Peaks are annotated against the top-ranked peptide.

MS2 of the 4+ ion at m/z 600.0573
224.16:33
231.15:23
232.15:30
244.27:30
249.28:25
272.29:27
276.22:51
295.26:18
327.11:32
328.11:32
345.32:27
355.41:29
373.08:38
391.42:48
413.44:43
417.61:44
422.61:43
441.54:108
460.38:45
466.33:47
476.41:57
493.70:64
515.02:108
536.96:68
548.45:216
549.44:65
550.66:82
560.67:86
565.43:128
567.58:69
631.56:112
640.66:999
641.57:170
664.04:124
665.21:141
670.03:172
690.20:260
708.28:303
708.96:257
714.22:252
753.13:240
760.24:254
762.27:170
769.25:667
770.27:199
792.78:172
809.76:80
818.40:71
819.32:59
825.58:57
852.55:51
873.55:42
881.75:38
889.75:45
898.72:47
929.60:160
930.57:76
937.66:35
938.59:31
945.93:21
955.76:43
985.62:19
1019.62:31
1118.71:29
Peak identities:
232.15: y2+
276.22: b2+
548.45: y9++ or b15+++
631.56: y11-H2O++ or y17-H2O+++
640.66: y11++
670.03: y18+++
690.20: y12++
708.28: y19+++
762.27: b6+
769.25: y14++
818.40: y15++
852.55: y7+
898.72: y16++
955.76: y17++
1019.62: b9+
1118.71: b10+
Leading candidate: FKDPNC(cam)VGTVLASRPH(cam)TLDGR - 0.60 or FKDPNC(cam)VGTVLASRPHTLD(cam)GR - 0.10
The site of the modification is ambiguous.
Neutral mass: 2396.200 Da

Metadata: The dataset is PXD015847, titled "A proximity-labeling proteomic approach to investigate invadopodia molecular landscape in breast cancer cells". The sample derives from Homo sapiens. The peptides result from digestion with trypsin. Mass spectrometer used: LTQ Orbitrap Velos. Fragment tolerance: 0.5 m/z.